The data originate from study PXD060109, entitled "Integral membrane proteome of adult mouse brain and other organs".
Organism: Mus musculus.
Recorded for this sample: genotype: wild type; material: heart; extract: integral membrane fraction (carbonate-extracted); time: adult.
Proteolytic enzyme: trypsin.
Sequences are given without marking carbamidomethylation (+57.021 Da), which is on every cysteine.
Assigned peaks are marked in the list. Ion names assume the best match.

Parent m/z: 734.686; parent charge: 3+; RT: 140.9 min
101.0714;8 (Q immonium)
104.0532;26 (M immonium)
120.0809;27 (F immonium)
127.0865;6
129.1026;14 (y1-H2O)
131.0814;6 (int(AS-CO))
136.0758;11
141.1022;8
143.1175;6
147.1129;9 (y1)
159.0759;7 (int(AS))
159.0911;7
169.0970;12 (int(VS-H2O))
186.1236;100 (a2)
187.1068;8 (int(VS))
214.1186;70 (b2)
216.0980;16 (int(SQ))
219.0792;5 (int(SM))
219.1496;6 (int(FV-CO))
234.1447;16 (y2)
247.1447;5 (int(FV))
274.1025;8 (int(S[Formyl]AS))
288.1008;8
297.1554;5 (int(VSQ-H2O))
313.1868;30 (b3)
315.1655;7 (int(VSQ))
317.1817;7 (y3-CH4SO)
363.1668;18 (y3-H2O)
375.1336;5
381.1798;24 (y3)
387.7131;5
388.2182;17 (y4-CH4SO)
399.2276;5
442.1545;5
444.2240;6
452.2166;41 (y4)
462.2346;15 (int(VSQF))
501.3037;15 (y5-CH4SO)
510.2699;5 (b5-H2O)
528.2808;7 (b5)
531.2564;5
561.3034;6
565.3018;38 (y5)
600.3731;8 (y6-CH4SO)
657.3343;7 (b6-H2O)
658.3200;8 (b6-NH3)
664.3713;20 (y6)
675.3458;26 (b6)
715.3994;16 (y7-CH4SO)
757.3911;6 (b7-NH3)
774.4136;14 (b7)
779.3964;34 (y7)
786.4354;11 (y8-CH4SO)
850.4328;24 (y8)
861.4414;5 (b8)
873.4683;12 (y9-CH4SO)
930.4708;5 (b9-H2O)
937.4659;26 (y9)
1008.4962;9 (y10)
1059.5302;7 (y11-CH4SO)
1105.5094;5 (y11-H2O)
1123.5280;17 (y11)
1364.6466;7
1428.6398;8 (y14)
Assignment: NVVSQFVSSMS[Formyl]ASADVLAM[Oxidation]SK (fairly high)
Mods: formylation on S11 and oxidation on M19
Molecular formula: C92H152N24O34S2
Share of listed intensity explained: 90%
Bonds covered: 17 of 20
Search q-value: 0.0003
Taxon: Mus musculus
Neutral mass: 2201.036 Da
Order not shown by the fragments: N1-V2, S4-Q5, S9-M10